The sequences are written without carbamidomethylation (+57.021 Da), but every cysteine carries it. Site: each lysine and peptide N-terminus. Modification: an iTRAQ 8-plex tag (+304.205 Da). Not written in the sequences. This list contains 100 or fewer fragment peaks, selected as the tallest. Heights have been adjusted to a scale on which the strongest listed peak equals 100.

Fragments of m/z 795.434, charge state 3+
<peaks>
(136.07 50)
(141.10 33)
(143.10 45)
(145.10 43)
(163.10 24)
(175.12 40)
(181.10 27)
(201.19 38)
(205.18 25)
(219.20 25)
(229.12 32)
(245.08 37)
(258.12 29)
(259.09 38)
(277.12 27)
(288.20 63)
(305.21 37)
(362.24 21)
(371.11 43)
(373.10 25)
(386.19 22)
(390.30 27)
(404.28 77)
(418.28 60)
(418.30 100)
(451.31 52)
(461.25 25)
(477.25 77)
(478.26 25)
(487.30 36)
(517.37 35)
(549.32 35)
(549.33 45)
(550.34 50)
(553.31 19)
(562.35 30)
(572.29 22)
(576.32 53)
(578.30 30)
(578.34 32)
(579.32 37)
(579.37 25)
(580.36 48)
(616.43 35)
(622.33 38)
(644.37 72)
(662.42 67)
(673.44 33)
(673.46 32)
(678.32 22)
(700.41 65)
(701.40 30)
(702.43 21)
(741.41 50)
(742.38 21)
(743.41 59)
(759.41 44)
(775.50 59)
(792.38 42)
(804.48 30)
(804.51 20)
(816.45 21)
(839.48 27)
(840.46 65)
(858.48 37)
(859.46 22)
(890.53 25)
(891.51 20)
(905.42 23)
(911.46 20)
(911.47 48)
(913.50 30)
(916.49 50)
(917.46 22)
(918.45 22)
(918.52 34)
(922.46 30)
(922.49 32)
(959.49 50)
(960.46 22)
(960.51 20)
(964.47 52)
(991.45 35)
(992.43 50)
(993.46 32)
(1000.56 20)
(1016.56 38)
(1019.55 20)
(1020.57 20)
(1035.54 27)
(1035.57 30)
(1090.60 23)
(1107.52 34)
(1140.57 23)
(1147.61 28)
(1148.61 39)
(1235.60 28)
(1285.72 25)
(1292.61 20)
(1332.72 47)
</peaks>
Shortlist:
  VIVGM[Oxidation]MTPTVLYDVQELR: 0.55
  VIVGMM[Oxidation]TPTVLYDVQELR: 0.45
Organism: Felis catus
Explained peaks, taking the likeliest candidate:
  404.28 b1
  644.37 y5
  288.20 y2
  136.07 imm Y
  1332.72 y11
  759.41 y6
  175.12 y1
  517.37 b2
  616.43 b3
  673.46 b4
  922.46 y7
  1035.54 y8
  905.42 y7-NH3
  742.38 y6-NH3

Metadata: Sample organism: Felis catus. Experimental condition: time: 7 days post-infection. Enzyme used for proteolysis: trypsin. Instrument used: TripleTOF 5600.